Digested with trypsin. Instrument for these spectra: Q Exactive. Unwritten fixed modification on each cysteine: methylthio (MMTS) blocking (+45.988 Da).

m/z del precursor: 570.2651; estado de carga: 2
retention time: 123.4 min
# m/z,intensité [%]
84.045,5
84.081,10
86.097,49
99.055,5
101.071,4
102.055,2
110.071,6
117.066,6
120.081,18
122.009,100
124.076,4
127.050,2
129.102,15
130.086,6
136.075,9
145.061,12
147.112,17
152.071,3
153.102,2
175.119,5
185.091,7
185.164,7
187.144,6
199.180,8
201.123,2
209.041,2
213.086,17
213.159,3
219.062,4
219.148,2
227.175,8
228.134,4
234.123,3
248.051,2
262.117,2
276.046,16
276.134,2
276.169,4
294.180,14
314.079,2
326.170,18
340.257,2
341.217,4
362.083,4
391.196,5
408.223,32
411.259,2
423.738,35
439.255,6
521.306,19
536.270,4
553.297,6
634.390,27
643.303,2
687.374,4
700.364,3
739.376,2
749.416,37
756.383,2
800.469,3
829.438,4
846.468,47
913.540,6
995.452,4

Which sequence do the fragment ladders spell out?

The precursor's neutral mass is 1138.516 Da, given m/z 570.2651 and charge 2+.

y ions in order from the C-terminus, measured from water plus a proton (19.018):
y1 147.112: +128.094 = K
y2 294.180: +147.068 = F
y3 408.223: +114.043 = N
y4 521.306: +113.083 = L/I
y5 634.390: +113.084 = L/I
y6 749.416: +115.026 = D
y7 846.468: +97.052 = P
From the end of the y ladder to the whole peptide (MH+): 293.05 = residues not identified by this step

Putting the steps together: (293.05 Da)PDLLNFK. This is not a full sequence. L is written for L/I.

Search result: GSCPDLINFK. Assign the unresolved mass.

293.05 = GSC[+45.9877] (calculated 293.050)
Whole peptide: calculated 1138.515 Da, measured 1138.516.

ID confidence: secure
Explained peaks:
86.097,immonium L/I
846.468,y7
749.416,y6
423.738,y7^2+
408.223,y3
634.390,y5
521.306,y4
326.170,internal PDL
120.081,immonium F
213.086,internal PD
147.112,y1
276.046,b3-18
129.102,y1-18
294.180,y2
145.061,b2
84.081,immonium K-17
199.180,internal LI-28
227.175,internal LI
185.091,internal PD-28
117.066,a2
130.086,y1-17
553.297,internal PDLIN
439.255,internal PDLI
391.196,y3-17
228.134,internal IN
829.438,y7-17
276.169,y2-18
362.083,internal CPD
341.217,internal LIN
700.364,internal PDLINF
234.123,internal NF-28
127.050,b2-18
262.117,internal NF